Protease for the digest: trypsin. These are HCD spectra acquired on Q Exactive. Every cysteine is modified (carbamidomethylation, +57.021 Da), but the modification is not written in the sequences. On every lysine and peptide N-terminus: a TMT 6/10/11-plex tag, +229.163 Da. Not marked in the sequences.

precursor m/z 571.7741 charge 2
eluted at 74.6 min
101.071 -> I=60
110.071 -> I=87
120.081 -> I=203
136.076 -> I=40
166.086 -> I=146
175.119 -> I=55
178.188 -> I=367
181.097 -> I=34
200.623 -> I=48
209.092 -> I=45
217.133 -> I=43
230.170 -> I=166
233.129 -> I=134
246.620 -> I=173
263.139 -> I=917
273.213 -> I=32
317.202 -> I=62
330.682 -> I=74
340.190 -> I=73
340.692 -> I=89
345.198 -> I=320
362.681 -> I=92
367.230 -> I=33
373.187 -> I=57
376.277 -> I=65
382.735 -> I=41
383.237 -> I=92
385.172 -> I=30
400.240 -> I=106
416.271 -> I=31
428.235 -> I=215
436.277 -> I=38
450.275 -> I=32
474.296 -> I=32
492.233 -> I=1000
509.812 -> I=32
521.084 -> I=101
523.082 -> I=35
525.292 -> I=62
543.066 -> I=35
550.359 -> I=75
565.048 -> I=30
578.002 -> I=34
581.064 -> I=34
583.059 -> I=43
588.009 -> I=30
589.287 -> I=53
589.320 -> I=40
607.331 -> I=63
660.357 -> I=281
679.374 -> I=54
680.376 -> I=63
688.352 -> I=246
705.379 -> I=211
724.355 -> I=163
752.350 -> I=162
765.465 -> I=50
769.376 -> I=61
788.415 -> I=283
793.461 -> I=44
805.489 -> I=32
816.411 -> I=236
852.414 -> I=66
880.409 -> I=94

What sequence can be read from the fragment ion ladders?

In neutral form, the 2+ precursor at m/z 571.7741 has a mass of 1141.534 Da.

b series, read from the N-terminus, beginning at a proton (1.007):
b1 345.198: +344.191 = D with the terminal +229.16
b2 492.233: +147.035 = M(+15.99)
b3 589.287: +97.054 = P
b4 752.350: +163.063 = Y
b5 880.409: +128.059 = Q
MH+ less water exceeds the last b ion by 244.12, corresponding to a gap consistent with F + P, or L/I + M

From these steps alone: DM(ox)PYQ[244.12 Da].

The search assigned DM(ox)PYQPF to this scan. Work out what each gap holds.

PF accounts for the 244.12 gap (calc. 244.121).
The whole peptide comes to 1141.532 Da, against 1141.534 measured.

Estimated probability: 99%
Peak assignments:
101.07,immonium Q
120.08,immonium F
136.08,immonium Y
166.09,y(1)
230.17,whole tag
263.14,y(2)
317.20,a(1)
345.20,b(1)
373.19,y(3)-18
428.24,b(2)-64
492.23,b(2)
525.29,b(3)-64
589.29,b(3)
688.35,b(4)-64
724.36,a(4)
752.35,b(4)
816.41,b(5)-64
852.41,a(5)
880.41,b(5)